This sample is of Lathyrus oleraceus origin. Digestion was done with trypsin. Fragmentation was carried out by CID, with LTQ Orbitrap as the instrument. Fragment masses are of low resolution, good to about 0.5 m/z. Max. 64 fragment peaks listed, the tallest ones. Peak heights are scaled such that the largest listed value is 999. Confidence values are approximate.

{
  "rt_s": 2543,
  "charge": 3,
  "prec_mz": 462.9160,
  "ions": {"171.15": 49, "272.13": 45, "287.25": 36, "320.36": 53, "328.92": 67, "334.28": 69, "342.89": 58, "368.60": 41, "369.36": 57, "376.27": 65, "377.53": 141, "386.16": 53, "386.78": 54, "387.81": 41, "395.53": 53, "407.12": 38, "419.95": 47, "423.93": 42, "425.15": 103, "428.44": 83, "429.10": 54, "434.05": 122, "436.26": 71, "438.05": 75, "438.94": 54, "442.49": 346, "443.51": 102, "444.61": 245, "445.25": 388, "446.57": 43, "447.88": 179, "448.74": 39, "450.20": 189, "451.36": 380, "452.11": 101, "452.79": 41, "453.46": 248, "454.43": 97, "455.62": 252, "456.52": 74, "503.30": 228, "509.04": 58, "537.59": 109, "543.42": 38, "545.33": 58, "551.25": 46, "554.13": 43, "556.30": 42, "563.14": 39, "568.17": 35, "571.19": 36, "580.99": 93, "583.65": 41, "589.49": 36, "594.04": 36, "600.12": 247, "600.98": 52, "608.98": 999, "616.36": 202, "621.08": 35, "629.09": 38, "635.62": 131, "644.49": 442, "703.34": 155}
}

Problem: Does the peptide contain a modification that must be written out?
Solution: No reportable modification.

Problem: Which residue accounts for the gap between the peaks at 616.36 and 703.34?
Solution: The gap equals 86.98 and corresponds to serine (S), which has a residue mass of 87.03.

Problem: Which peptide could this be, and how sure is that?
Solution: VADRNQSIEQVK
Chance of being right: 99%

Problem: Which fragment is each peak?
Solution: 503.30 [y4] | 616.36 [y5] | 703.34 [y6] | 608.98 [y10^2] | 644.49 [y11^2] | 171.15 [b2] | 556.30 [b5] | 425.15 [b4-NH3] | 442.49 [b4 or b8^2]

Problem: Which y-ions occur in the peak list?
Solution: y4, y5, y6, y10 and y11.